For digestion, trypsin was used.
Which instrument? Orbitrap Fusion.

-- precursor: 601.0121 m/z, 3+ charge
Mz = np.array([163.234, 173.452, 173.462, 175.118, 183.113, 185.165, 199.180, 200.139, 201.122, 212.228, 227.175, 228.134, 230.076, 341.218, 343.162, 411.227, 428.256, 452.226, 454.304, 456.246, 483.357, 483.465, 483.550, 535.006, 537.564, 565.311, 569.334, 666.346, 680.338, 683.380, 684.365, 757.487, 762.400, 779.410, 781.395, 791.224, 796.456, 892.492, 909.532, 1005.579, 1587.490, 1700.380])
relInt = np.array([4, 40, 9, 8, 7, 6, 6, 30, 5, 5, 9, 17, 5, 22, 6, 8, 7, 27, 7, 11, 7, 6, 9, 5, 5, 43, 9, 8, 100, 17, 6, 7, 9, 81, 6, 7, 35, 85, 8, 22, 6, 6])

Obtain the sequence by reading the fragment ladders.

The neutral mass of the precursor (m/z 601.0121, 3+) is 1800.014 Da.

y fragments, read from the C-terminus, starting with one water and one proton (19.018):
y1 175.118: +156.100 = R
y3 452.226: +277.108 = a gap that may be N + Y (this step gives no order)
y4 565.311: +113.085 = L/I
y5 680.338: +115.027 = D
y6 779.410: +99.072 = V
y7 892.492: +113.082 = L/I
y8 1005.579: +113.087 = L/I
Between the last y ion and the whole peptide (MH+): 795.44 = an open gap

b fragments, read from the N-terminus, starting with one proton (1.007):
b2 228.134: +227.127 = a gap that may be A + R, or L/I + N, or Q + V (this step gives no order)
b3 341.218: +113.084 = L/I
b4 454.304: +113.086 = L/I
b5 569.334: +115.030 = D
b6 683.380: +114.046 = N
b7 796.456: +113.076 = L/I
b8 909.532: +113.076 = L/I

The steps fix [227.127 Da]LLDNLLLVDL[277.108 Da]R, where a mass stands for residues that they leave open. Read L as L or I.

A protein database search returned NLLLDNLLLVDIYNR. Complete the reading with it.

NL accounts for the 227.127 gap (calc. 227.127).
YN accounts for the 277.108 gap (calc. 277.106).
The whole peptide comes to 1800.015 Da, against 1800.014 measured.

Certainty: 99%
Fragment ions: y5 at 680.338 | y7 at 892.492 | y6 at 779.410 | y4 at 565.311 | b7 at 796.456 | a2 at 200.139 | y3 at 452.226 | b3 at 341.218 | y8 at 1005.579 | b2 at 228.134 | b6 at 683.380 | int(LLDN) at 456.246 | int(LL) at 227.175 | b5 at 569.334 | b8 at 909.532 | y1 at 175.118 | b6-NH3 at 666.346 | b4 at 454.304 | int(LL-CO) at 199.180 | int(LDN) at 343.162 | int(DN) at 230.076